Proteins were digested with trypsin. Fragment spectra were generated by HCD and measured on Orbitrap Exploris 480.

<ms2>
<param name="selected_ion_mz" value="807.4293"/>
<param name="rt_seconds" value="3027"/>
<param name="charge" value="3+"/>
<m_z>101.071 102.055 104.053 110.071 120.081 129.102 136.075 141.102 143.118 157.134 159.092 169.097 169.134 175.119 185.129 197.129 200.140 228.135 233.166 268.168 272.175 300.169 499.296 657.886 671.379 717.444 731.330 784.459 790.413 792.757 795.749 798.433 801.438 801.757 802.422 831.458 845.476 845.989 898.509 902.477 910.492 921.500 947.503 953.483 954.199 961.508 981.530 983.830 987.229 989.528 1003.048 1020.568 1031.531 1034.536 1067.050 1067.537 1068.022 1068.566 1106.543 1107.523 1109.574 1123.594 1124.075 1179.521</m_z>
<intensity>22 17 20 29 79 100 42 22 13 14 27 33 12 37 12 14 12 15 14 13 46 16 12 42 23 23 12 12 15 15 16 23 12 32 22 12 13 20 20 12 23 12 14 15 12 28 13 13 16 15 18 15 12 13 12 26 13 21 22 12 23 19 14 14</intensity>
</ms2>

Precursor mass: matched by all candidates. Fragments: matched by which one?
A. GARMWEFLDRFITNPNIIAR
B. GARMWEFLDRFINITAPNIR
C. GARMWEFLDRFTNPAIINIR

GARMWEFLDRFINITAPNIR, listed as B.

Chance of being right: 0.99
Annotated peaks: 175.119 [y1], 499.296 [y4], 671.379 [y6], 784.459 [y7], 898.509 [y8], 657.886 [y11++], 845.476 [y14++], 1003.048 [y16++], 1068.566 [y17++], 731.330 [b6], 961.508 [b16++], 1067.050 [b18++], 1123.594 [b19++], 101.071 [a2], 801.438 [p-H2O+++], 801.757 [p-NH3+++], 102.055 [imm. E], 104.053 [imm. M], 120.081 [imm. F], 159.092 [imm. W]